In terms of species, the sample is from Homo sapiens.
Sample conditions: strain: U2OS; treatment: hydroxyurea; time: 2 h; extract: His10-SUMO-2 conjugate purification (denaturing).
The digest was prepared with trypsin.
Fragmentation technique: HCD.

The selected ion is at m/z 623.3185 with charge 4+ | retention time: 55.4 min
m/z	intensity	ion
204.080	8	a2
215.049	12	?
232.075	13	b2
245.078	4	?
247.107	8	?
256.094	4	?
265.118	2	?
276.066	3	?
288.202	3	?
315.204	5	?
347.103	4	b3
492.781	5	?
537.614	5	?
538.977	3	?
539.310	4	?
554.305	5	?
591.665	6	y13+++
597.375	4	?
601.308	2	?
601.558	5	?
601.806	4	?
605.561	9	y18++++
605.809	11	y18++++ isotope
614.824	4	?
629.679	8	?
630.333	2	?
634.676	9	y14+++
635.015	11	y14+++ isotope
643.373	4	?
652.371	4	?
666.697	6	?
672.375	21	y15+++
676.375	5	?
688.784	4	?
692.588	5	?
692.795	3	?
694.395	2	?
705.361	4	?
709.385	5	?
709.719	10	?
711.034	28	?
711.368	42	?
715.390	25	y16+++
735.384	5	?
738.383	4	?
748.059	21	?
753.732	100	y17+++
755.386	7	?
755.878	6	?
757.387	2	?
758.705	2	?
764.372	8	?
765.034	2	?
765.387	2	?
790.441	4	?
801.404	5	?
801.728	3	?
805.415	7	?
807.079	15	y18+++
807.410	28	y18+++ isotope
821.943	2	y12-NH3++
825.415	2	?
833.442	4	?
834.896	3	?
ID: AC[Carbamidomethyl]DELELHQRFLREGRFWK
Certainty: fairly high, 90%
Could also be: none
Modifications: carbamidomethylation on C2 | Elemental formula: C111H168N34O30S | Monoisotopic mass: 2489.2386 Da | Precursor error: +2.5 ppm | Backbone bonds with an ion: 6 of 18 | Source protein: Zinc finger MYND domain-containing protein 11 (ZMYND11, Q15326) | Location: 346-364 | Organism: Homo sapiens | Measured neutral mass: 2489.245 Da | Stretches of unproven order: L7-K19